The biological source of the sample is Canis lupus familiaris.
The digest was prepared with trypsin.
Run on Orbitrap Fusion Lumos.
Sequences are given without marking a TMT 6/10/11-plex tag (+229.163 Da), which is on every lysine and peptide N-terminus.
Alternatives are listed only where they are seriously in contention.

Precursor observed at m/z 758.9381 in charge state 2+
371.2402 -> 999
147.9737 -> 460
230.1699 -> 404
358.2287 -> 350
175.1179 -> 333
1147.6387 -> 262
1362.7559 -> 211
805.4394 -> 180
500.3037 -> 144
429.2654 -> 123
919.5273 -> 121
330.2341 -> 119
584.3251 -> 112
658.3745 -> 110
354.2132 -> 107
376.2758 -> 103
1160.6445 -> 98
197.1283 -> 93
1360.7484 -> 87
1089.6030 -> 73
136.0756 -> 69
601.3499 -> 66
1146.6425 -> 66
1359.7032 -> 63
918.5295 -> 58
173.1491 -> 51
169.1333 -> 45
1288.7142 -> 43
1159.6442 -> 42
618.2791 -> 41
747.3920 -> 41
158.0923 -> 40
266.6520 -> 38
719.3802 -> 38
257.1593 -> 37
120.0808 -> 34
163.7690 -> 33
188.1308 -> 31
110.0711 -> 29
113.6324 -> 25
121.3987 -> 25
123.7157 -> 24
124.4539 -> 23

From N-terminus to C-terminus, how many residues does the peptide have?
Residues: 12.

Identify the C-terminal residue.
Arginine [R].

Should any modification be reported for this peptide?
No, none to report.

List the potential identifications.
QAATGFLIDPVR
How sure: 0.99

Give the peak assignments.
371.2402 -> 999 y3
147.9737 -> 460 none
230.1699 -> 404 tag ion
358.2287 -> 350 b1
175.1179 -> 333 y1
1147.6387 -> 262 none
1362.7559 -> 211 none
805.4394 -> 180 b6
500.3037 -> 144 b3
429.2654 -> 123 b2
919.5273 -> 121 none
330.2341 -> 119 a1
584.3251 -> 112 b4-NH3
658.3745 -> 110 b5
354.2132 -> 107 y3-NH3
376.2758 -> 103 none
1160.6445 -> 98 none
197.1283 -> 93 internal PV
1360.7484 -> 87 none
1089.6030 -> 73 none
136.0756 -> 69 none
601.3499 -> 66 b4
1146.6425 -> 66 b9
1359.7032 -> 63 none
918.5295 -> 58 b7
173.1491 -> 51 none
169.1333 -> 45 internal PV-CO
1288.7142 -> 43 none
1159.6442 -> 42 y11
618.2791 -> 41 none
747.3920 -> 41 none
158.0923 -> 40 y1-NH3
266.6520 -> 38 none
719.3802 -> 38 none
257.1593 -> 37 y2-NH3
120.0808 -> 34 immonium F
163.7690 -> 33 none
188.1308 -> 31 none
110.0711 -> 29 none
113.6324 -> 25 none
121.3987 -> 25 none
123.7157 -> 24 none
124.4539 -> 23 none

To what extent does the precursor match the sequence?
That is an error of +0.3 ppm, since the calculated m/z is 758.9379.

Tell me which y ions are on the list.
y1, y3 and y11.

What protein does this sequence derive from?
Plectin (PLEC, A0A8I3N0L9), residues 3471 to 3482; it is shared, with other genes numbering 3.